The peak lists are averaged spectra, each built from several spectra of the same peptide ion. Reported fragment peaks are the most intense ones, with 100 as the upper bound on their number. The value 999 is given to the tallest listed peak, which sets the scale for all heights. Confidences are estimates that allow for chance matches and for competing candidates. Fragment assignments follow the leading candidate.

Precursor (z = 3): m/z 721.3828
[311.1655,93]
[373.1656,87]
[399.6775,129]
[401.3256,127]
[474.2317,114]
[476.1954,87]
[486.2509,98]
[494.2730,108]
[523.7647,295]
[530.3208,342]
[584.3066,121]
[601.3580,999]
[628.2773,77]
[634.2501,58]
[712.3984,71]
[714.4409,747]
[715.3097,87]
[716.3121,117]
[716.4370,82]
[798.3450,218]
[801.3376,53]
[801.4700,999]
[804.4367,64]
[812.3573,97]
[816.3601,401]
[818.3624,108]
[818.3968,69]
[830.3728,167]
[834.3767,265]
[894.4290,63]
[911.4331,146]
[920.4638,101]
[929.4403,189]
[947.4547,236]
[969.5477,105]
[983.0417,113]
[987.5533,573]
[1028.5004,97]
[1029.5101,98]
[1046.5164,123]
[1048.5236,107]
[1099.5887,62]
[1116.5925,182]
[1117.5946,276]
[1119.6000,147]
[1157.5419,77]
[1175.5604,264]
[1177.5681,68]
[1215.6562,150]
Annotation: 530.3208 (y4), 601.3580 (y5), 714.4409 (y6), 801.4700 (y7), 987.5533 (y8), 494.2730 (y8^2), 1116.5925 (y9), 1215.6562 (y10), 834.3767 (b9), 947.4547 (b10), 1046.5164 (b11), 1175.5604 (b12), 969.5477 (y8-18), 311.1655 (b4-18), 628.2773 (b7-18), 715.3097 (b8-18), 816.3601 (b9-18), 929.4403 (b10-18), 1028.5004 (b11-18), 1157.5419 (b12-18), 1029.5101 (b11-18 iso1)
Sequence: VAGTDTTSTIVEWSLAELIR
Certainty: probable
Alternatives: none found
Modified residues: none | Elemental formula: C95H156N24O33 | Calculated mass: 2161.1267 Da | Explained intensity: 66% | Backbone bonds with an ion: 8 of 19 | Order not shown by the fragments: V1-T9, E17-R20

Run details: This one is from Zea mays. Fragmentation technique: CID.